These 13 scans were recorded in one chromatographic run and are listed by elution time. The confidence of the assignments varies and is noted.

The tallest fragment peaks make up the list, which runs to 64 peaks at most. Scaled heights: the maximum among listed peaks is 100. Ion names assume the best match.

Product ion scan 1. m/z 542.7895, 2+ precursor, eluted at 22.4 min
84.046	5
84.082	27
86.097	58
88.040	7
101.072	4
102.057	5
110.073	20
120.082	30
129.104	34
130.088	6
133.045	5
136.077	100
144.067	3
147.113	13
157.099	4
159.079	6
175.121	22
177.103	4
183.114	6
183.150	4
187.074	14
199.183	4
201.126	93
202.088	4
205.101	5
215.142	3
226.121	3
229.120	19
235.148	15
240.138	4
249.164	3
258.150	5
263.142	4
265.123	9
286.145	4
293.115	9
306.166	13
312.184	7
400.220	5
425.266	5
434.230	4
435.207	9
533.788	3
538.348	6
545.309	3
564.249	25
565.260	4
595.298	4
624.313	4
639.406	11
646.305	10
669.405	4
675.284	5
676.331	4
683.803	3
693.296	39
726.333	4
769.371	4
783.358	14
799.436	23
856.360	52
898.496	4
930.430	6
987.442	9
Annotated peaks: L/I immonium (86.097), a1 (88.040), H immonium (110.073), C(cam) immonium (133.045), a2 (159.079), y1 (175.121), b2 (187.074), a3 (258.150), b3 (286.145), y2 (312.184), y6^2 (400.220), y3 (425.266), precursor-H2O^2 (533.788), y4 (538.348), y5 (639.406), y6 (799.436), y7 (898.496)
Top hit: DAVC(cam)TLIHR
Certainty: 0.85

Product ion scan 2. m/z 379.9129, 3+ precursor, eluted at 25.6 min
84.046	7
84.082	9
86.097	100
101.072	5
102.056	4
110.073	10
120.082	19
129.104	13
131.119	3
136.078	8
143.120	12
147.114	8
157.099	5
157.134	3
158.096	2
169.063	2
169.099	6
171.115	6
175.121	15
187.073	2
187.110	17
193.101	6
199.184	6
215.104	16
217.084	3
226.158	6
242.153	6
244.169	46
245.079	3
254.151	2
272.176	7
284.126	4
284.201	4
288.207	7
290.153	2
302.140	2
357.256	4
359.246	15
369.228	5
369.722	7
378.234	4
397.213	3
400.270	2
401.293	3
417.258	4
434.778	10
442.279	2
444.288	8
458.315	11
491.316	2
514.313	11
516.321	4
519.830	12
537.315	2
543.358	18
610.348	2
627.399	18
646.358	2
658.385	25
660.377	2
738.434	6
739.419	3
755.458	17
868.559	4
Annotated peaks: Q-NH3 immonium (84.046), K-NH3 immonium (84.082), L/I immonium (86.097), Q immonium (101.072), a2 (129.104), internal GL-CO (143.120), y1 (147.114), b2 (157.099), internal GL (171.115), y2-H2O (226.158), internal IQ (242.153), y2 (244.169), internal GLI (284.201), y6-NH3^2 (369.722), y6^2 (378.234), y3 (400.270), y7^2 (434.778), y8^2 (491.316), y4 (514.313), y9^2 (519.830), y5 (627.399), y6-NH3 (738.434), y6 (755.458)
Top hit: VGLIQLNRPK
Certainty: 0.99

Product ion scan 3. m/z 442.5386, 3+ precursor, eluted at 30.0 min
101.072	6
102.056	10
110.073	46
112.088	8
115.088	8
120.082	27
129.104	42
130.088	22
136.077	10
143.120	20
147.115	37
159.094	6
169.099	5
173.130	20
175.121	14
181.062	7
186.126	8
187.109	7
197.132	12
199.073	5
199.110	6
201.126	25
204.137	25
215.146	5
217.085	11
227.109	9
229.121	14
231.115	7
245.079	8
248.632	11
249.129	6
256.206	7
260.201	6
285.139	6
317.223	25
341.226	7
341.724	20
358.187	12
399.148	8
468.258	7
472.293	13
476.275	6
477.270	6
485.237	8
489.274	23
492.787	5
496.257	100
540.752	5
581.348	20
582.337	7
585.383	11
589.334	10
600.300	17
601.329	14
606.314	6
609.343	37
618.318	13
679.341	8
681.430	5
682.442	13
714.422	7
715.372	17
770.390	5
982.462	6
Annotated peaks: E immonium (102.056), H immonium (110.073), F immonium (120.082), y1-H2O (129.104), y1-NH3 (130.088), Y immonium (136.077), y1 (147.115), a2 (187.109), y2 (260.201), y7 (982.462)
Top hit: VDEDFC(cam)HYLK
Certainty: 0.40

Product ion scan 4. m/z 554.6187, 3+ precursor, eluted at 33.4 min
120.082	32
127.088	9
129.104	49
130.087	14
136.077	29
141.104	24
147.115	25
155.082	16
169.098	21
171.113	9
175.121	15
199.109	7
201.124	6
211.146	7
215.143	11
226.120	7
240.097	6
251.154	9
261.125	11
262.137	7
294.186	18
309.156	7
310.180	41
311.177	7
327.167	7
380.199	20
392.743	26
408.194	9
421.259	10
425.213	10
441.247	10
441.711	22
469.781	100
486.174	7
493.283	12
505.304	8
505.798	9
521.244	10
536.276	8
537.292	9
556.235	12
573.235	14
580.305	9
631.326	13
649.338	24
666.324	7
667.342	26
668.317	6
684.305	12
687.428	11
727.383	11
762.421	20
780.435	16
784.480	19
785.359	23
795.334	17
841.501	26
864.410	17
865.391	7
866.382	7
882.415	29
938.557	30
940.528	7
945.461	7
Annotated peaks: y1-H2O (129.104), y1-NH3 (130.087), Y immonium (136.077), y1 (147.115), a2 (215.143), y2 (310.180), b3 (380.199), y3 (425.213), y7^2 (441.711), b4 (493.283), b6-H2O (649.338), b6 (667.342), b12-NH3^2 (668.317), y5 (684.305), b7-H2O (762.421), b7 (780.435), y6 (785.359), y7-H2O (864.410), y7-NH3 (865.391), y7 (882.415)
Top hit: LEHLSSLPTQMDYK
Certainty: 0.99

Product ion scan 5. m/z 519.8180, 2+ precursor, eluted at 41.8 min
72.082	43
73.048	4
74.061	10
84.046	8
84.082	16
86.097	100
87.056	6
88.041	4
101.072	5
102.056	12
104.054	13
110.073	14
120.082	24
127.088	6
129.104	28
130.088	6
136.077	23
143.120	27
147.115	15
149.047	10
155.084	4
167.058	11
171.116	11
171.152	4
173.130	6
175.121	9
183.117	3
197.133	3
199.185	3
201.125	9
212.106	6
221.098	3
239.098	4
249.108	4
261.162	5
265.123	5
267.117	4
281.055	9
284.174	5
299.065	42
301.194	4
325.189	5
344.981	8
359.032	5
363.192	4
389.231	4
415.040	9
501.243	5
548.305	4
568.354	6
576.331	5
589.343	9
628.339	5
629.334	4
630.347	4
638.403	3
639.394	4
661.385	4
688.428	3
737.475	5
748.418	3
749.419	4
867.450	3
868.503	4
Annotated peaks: V immonium (72.082), Q-NH3 immonium (84.046), K-NH3 immonium (84.082), L/I immonium (86.097), Q immonium (101.072), M immonium (104.054), H immonium (110.073), y1-H2O (129.104), y1-NH3 (130.088), a2 (143.120), y1 (147.115), b2 (171.116), y2 (284.174), y5 (638.403), y6 (737.475), y7 (868.503)
Top hit: GLMVQLLHK
Certainty: 0.65

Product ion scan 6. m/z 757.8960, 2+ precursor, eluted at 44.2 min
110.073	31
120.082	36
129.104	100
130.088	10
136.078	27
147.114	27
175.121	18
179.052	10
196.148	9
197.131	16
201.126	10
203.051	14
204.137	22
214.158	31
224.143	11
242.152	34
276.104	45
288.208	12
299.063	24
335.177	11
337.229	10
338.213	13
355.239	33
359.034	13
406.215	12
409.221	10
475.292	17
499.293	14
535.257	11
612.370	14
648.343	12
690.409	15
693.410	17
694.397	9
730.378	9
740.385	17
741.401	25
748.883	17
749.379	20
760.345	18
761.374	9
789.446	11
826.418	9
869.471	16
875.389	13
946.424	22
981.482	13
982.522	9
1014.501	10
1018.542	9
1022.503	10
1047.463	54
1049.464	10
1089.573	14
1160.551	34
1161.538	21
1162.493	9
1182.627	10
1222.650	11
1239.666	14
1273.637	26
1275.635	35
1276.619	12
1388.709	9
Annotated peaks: y1 (179.052), a2 (214.158), b2-H2O (224.143), b2 (242.152), y2 (276.104), b3-H2O (337.229), b3-NH3 (338.213), b3 (355.239), precursor-H2O^2 (748.883), precursor-NH3^2 (749.379), y6 (760.345), y7 (875.389), y8 (946.424), y9 (1047.463), y10 (1160.551), b11-NH3 (1222.650), b11 (1239.666), y11 (1273.637)
Top hit: QLLLTADDRVNPC(cam)
Certainty: 0.99

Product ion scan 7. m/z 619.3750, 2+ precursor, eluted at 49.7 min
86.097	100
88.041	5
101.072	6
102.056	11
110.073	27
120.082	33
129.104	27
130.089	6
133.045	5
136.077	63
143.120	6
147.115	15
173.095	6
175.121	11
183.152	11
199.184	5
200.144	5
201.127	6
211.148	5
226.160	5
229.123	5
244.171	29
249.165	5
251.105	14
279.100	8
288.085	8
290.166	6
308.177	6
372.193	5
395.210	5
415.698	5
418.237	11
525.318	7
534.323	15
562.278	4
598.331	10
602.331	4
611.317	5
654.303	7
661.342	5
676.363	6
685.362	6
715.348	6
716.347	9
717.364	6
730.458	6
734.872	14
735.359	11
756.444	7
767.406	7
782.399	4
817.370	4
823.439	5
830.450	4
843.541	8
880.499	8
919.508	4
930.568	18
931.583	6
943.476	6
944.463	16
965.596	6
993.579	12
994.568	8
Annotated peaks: L/I immonium (86.097), E immonium (102.056), H immonium (110.073), a2 (143.120), y1 (175.121), b3-H2O (290.166), b3 (308.177), b4 (395.210), y9-H2O^2 (525.318), y9^2 (534.323), y6 (730.458), y7 (843.541), y8 (930.568)
Top hit: GIHSLEVLITR
Certainty: 0.80

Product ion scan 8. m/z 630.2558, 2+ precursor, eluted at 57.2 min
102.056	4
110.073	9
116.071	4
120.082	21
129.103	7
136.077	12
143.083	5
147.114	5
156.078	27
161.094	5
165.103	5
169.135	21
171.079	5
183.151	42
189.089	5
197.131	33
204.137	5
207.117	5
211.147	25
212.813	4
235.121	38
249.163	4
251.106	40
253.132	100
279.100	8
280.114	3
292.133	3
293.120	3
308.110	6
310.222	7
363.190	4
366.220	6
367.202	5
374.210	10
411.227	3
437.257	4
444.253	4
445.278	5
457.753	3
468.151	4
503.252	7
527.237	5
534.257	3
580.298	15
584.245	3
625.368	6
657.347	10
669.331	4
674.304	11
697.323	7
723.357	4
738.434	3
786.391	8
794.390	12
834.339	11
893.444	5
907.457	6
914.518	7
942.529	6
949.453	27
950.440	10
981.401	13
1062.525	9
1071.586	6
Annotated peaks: F immonium (120.082), y1-H2O (129.103), Y immonium (136.077), y1 (147.114), y2 (204.137), a2 (251.106), b2 (279.100), y3 (367.202), y4 (527.237), y5 (674.304), y6 (834.339), y7 (981.401)
Top hit: DYFC(cam)FC(cam)YGK
Certainty: 0.98

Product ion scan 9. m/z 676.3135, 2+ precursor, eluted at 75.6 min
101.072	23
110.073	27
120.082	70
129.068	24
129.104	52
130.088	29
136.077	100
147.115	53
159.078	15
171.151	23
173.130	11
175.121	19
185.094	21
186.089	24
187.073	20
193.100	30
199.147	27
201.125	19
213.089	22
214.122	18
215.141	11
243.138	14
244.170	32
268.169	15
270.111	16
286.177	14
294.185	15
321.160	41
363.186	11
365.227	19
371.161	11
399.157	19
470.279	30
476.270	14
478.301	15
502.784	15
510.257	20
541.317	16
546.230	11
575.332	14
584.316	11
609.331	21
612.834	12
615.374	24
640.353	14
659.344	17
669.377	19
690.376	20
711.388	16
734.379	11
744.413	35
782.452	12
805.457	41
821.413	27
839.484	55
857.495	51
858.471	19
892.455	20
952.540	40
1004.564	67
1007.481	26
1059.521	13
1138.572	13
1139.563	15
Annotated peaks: a2 (159.078), y1 (175.121), b2 (187.073), y3 (363.186), y4 (476.270), y6 (690.376), y7 (821.413), y8 (892.455), y9 (1007.481)
Top hit: DAGTDAMDVLMGR
Certainty: 0.90

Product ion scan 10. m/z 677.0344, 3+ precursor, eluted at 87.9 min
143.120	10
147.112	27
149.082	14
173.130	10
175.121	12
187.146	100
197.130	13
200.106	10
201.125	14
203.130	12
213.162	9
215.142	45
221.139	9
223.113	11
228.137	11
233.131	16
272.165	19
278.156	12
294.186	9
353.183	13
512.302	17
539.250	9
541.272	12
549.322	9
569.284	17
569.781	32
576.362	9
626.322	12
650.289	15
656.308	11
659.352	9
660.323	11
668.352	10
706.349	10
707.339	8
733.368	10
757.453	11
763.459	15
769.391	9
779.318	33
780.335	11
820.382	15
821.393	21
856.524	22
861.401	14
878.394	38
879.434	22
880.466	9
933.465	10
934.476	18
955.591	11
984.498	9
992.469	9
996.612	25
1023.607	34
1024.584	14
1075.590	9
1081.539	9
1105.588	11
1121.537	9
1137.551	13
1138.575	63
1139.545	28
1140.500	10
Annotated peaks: y1 (147.112), y2 (294.186), y9^2 (512.302), b4 (539.250), y10^2 (576.362), b5 (650.289), y7 (763.459), b6 (779.318), b7 (878.394), b16-NH3^2 (933.465), y9 (1023.607)
Top hit: C(cam)LQHQ(-nh3)EVKPYTLALAFK
Certainty: 0.35

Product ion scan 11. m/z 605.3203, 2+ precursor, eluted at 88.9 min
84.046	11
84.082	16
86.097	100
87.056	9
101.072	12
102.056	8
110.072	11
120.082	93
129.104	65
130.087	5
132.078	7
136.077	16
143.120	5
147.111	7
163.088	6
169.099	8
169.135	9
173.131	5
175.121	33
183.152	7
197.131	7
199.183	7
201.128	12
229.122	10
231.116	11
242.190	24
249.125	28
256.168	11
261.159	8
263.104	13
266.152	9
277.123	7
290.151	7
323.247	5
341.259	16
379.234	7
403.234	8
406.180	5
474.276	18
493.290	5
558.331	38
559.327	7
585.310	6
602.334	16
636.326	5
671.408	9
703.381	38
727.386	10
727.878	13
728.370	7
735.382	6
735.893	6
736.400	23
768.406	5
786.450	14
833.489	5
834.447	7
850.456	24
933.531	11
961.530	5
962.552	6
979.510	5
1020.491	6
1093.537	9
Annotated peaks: E-H2O immonium (84.046), K-NH3 immonium (84.082), L/I immonium (86.097), N immonium (87.056), a1 (102.056), F immonium (120.082), y1-H2O (129.104), y1-NH3 (130.087), y1 (147.111), a2 (249.125), y2 (261.159), b2 (277.123), b3-H2O (406.180), y5 (558.331), y6 (671.408), y7 (786.450), y8 (933.531)
Top hit: EFFDLPSLNK
Certainty: 0.90

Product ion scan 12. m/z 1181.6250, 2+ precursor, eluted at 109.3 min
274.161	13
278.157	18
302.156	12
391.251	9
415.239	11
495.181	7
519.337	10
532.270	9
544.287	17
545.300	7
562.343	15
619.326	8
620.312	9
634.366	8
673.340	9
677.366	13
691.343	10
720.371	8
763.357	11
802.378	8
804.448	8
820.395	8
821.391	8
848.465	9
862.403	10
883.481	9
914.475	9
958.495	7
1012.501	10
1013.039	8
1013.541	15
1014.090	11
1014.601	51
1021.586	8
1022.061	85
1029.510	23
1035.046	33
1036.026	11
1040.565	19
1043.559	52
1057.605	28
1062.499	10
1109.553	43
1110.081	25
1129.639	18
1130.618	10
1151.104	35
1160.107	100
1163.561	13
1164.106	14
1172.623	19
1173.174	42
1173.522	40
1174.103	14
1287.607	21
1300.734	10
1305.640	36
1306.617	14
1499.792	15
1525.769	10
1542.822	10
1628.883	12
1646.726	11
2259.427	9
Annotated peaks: y2 (278.157), internal PGFL (415.239), y4 (519.337), y5 (634.366), b6-H2O (673.340), b6 (691.343), b7-H2O (802.378), b7 (820.395), b7+i (821.391), y9 (1014.601), y18-NH3^2 (1035.046), y18^2 (1043.559), b9 (1062.499), y10 (1129.639), precursor-H2O^2 (1172.623), y11 (1300.734), y13 (1542.822)
Top hit: EFPGFLENQK(carb)DPLAVDKIMK
Certainty: 0.25
Other candidates: EFPGFLENQKDPLAVDK(carb)IMK (0.15)
The fragments leave the site open.

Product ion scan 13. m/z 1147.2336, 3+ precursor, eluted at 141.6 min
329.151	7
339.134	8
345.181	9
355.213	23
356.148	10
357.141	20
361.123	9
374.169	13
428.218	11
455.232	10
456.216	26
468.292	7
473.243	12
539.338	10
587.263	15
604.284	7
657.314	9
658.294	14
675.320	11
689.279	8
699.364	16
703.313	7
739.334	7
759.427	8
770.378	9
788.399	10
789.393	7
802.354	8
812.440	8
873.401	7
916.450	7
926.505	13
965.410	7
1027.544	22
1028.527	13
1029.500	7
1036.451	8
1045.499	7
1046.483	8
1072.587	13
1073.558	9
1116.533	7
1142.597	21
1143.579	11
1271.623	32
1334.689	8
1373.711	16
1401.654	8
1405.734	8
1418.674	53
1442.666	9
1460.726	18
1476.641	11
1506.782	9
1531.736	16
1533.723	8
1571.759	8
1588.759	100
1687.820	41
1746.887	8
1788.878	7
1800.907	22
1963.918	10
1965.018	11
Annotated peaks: y3 (355.213), b4-NH3 (357.141), b4 (374.169), b5-H2O (455.232), b5-NH3 (456.216), y4 (468.292), b5 (473.243), y5 (539.338), b6 (604.284), b7-H2O (657.314), b7-NH3 (658.294), b7 (675.320), y6 (699.364), b8-H2O (770.378), b8 (788.399), y7 (812.440), b9 (916.450), y8 (926.505), y9 (1027.544), b10 (1045.499), b11 (1116.533), y11 (1271.623), y12-NH3 (1401.654), y12 (1418.674), b14 (1476.641), y13 (1531.736), y27^2 (1533.723), y14-NH3 (1571.759), y14 (1588.759), y15 (1687.820), y16 (1800.907)
Top hit: QSSAVMALQEAC(cam)EAYLVGLFEDTNLC(cam)AIHAK
Certainty: 0.99

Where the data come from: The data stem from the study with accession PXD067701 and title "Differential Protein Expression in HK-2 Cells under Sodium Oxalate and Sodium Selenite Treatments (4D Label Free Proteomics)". The analysed material came from Homo sapiens. The sample: strain: HK-2; material: cells. Digestion protease: trypsin. Run on Q Exactive, fragmented with HCD.